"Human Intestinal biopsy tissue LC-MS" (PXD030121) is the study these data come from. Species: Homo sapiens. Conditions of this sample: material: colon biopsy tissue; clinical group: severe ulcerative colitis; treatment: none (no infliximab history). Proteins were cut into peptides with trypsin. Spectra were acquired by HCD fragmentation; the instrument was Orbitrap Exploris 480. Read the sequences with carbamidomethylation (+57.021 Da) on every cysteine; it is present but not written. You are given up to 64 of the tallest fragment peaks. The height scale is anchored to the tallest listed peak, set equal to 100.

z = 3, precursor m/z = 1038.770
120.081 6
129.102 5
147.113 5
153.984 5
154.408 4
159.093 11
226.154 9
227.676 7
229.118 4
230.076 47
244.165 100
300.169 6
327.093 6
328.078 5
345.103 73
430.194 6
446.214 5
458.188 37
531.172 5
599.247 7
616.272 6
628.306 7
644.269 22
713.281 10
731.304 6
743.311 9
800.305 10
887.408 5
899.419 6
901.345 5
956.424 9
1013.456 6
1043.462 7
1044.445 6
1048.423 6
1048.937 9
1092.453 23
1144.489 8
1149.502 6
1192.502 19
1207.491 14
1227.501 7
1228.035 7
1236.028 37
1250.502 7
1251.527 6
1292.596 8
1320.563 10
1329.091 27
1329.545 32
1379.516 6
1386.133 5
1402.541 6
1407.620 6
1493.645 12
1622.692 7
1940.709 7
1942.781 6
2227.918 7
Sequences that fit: {"NDDLWSSLSNSCLESDFTSGGVCHSDPK": "99%"}
PTMs: only the fixed ones
Chemical formula: C128H192N36O51S2
Calculated monoisotopic mass: 3113.2979 Da
Matched intensity: 75%
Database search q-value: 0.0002
Protein: Endoplasmic reticulum aminopeptidase 2 (ERAP2, Q6P179)
Taxon: Homo sapiens
Measured neutral mass: 3113.288 Da
Assigned peaks: 147.113 [y1], 244.165 [y2], 743.311 [y6], 899.419 [y8], 956.424 [y9], 1043.462 [y10], 1144.489 [y11], 1493.645 [y14], 1622.692 [y15], 1048.937 [y19(2+)], 1092.453 [y20(2+)], 1192.502 [y22(2+)], 1236.028 [y23(2+)], 1329.091 [y24(2+)], 230.076 [b2], 345.103 [b3], 458.188 [b4], 644.269 [b5], 731.304 [b6], 129.102 [y1-H2O], 226.154 [y2-H2O], 1227.501 [y23-NH3(2+)], 1320.563 [y24-NH3(2+)], 327.093 [b3-H2O], 328.078 [b3-NH3], 713.281 [b6-H2O], 800.305 [b7-H2O], 430.194 [a4], 616.272 [a5], 229.118 [DL internal], 300.169 [LW internal], 120.081 [imm F], 159.093 [imm W]